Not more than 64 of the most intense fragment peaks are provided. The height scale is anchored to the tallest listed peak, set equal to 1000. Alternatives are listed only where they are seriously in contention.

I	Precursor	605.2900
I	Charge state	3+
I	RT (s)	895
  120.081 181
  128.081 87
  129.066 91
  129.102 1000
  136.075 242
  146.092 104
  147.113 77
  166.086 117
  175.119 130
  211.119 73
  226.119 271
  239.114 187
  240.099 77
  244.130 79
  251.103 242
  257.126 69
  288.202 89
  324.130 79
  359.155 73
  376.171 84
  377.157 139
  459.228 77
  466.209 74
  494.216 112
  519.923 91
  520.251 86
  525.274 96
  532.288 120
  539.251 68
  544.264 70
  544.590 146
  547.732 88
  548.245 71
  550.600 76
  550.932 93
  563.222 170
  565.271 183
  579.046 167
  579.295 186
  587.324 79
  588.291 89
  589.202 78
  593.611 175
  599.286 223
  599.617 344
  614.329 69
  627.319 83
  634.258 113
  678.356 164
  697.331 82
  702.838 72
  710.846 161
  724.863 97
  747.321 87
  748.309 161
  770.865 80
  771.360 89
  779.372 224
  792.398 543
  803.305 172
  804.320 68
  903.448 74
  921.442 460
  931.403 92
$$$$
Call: QQHGEANKENIRQDF
Estimated confidence: 99%
Not ruled out: none
PTMs: none
Error: -1.2 ppm
Intensity explained: 42%
From protein: Pre-mRNA-splicing factor SPF27 (BCAS2, O75934)
Protein positions: 211-225
Protein's organism: Homo sapiens
Observed mass: 1812.848 Da
Order taken from the database: G4-N7, R12-D14
Fragment assignments:
- 166.09: y1
- 565.27: y4
- 678.36: y5
- 792.40: y6
- 921.44: y7
- 525.27: y8^2
- 710.85: y12^2
- 779.37: y13^2
- 257.13: b2
- 548.25: y4-NH3
- 770.87: y13-NH3^2
- 239.11: b2-H2O
- 240.10: b2-NH3
- 376.17: b3-H2O
- 377.16: b3-NH3
- 563.22: b5-NH3
- 634.26: b6-NH3
- 747.32: b7-H2O
- 599.29: precursor-H2O^3
- 599.62: precursor-NH3^3
- 324.13: internal HGE
- 120.08: imm(F)
- 771.36: y13-NH3^2 13C

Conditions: Sample origin: Homo sapiens. Proteins were digested with trypsin. Setup: Orbitrap Exploris 480, HCD.